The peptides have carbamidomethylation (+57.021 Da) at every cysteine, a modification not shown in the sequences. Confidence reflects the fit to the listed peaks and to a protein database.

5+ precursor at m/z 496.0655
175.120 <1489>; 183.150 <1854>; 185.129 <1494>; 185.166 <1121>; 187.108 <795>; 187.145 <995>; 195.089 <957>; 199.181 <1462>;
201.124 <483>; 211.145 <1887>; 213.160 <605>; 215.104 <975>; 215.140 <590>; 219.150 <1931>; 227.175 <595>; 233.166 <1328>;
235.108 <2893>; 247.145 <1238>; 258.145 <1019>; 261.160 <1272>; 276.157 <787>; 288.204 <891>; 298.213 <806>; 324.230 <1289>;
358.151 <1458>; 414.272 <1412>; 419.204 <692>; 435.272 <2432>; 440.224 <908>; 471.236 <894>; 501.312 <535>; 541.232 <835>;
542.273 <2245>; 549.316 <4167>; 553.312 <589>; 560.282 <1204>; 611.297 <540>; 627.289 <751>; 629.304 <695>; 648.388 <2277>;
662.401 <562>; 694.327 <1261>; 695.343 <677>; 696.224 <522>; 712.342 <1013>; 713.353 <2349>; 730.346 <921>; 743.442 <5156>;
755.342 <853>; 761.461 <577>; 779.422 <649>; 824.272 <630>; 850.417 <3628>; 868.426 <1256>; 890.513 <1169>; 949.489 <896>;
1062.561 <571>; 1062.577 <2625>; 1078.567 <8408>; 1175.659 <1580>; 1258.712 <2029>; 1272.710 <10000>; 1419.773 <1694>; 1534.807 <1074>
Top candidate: GHYLASTLVDFPLLVHSNHVEK, probability 0.99
PTMs: none; Theoretical neutral mass: 2475.2910 Da; Mass error: +0.0 ppm; Explained intensity: 34%; Backbone bonds with an ion: 15 of 21; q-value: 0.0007; Precursor neutral mass: 2475.291 Da; Residues the ladder does not order: G1-H2, L8-V9, S17-V20, E21-K22
Ions assigned: b_2 195.089; y_2-H2O 258.145; y_2 276.157; int. PLL 324.230; b_3 358.151; b_4 471.236; b_5 542.273; b_6-H2O 611.297; b_6 629.304; y_6-H2O 695.343; b_7-H2O 712.342; y_6 713.353; b_7 730.346; y_7 850.417; y_8 949.489; y_9 1062.561; y_10 1175.659; y_11 1272.710; y_12 1419.773; y_13 1534.807

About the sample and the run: The biological source of the sample is Danio rerio. Enzyme used for proteolysis: trypsin. Mass spectrometer: Q Exactive HF. Where isotope peaks gave a fragment's charge, it was converted to its singly charged m/z.